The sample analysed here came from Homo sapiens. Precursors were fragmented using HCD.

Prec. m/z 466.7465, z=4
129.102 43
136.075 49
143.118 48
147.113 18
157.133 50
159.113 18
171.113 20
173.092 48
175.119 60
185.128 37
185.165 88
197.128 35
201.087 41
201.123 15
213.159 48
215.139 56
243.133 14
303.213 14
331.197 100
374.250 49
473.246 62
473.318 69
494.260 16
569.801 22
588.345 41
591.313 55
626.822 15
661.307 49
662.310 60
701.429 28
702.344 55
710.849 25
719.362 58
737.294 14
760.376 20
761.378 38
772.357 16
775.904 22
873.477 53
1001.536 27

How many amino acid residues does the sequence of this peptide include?
Length: 17 residues.

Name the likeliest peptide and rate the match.
IAEIGQNHQGDLDVAKR (0.99)

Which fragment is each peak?
y4 at 473.32; y1 at 175.12; y13²⁺ at 719.36; y8 at 873.48; a2 at 157.13; y3 at 374.25; y5 at 588.35; b2 at 185.13; y6 at 701.43; y9 at 1001.54; y13-NH3²⁺ at 710.85; y14²⁺ at 775.90; y10²⁺ at 569.80; y11²⁺ at 626.82; y2 at 303.21